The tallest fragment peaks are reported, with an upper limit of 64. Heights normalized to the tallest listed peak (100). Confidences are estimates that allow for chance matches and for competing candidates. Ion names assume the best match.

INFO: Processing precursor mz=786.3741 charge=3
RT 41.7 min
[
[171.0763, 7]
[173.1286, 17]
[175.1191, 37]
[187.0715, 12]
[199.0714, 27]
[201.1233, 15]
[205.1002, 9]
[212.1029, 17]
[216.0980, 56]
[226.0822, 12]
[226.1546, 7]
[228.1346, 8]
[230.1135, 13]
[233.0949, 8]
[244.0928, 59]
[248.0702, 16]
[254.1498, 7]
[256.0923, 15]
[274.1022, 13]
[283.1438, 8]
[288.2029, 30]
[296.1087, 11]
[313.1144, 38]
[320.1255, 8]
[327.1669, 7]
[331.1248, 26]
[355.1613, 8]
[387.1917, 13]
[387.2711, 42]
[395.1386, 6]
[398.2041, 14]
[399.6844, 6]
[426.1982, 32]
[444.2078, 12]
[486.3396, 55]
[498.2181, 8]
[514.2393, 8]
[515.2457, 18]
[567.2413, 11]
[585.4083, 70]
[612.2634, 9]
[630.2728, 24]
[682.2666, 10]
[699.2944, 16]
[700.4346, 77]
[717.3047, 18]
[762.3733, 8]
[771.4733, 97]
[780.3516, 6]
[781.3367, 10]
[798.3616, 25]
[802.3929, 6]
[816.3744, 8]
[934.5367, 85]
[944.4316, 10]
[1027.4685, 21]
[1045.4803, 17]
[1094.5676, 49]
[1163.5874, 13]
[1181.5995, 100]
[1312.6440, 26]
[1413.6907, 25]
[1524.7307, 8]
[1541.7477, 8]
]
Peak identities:
- 173.1286: SL-CO internal
- 175.1191: y1
- 187.0715: AD internal
- 201.1233: SL internal
- 205.1002: TM-CO internal
- 212.1029: QT-H2O internal
- 216.0980: a2
- 226.0822: b2-H2O
- 228.1346: VQ internal
- 230.1135: QT internal
- 233.0949: TM internal
- 244.0928: b2
- 248.0702: SC(+57.02) internal
- 256.0923: ADS-H2O internal
- 274.1022: ADS internal
- 288.2029: y2
- 313.1144: b3-H2O
- 320.1255: TMS internal
- 331.1248: b3
- 387.2711: y3
- 395.1386: C(+57.02)YA internal
- 426.1982: b4-H2O
- 444.2078: b4
- 486.3396: y4
- 515.2457: b5
- 585.4083: y5
- 612.2634: b6-H2O
- 630.2728: b6
- 699.2944: b7-H2O
- 700.4346: y6
- 717.3047: b7
- 762.3733: y13-H2O 2+
- 771.4733: y7
- 798.3616: b8-H2O
- 816.3744: b8
- 934.5367: y8
- 944.4316: b9
- 1027.4685: b10-H2O
- 1045.4803: b10
- 1094.5676: y9
- 1163.5874: y10-H2O
- 1181.5995: y10
- 1312.6440: y11
- 1413.6907: y12
- 1524.7307: y13-NH3
- 1541.7477: y13
Proposed peptide: (+57.02)-GESLADSVQTMSC(+57.02)YADVVVLR
Chance of being right: 0.40
Not ruled out: GE(+57.02)SLADSVQTMSC(+57.02)YADVVVLR, probability 0.25; another sequence or form, probability 0.35

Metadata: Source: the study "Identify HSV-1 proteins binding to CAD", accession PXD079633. The sample was taken from Homo sapiens. The study asks which herpes simplex virus 1 proteins bind the host enzyme CAD, which HSV-1 activates to drive pyrimidine synthesis and RelA deamidation. HEK293T cells expressing Flag-tagged CAD were infected with HSV-1, and CAD complexes were pulled down with anti-Flag beads (IgG beads as control) for LC-MS/MS identification of interacting proteins. The sample: strain: HEK293T; material: cell lysate; genotype: overexpression of Flag-tagged CAD; treatment: HSV-1 infection. Digestion of the proteins employed trypsin. How were the spectra acquired? On Q Exactive, using HCD.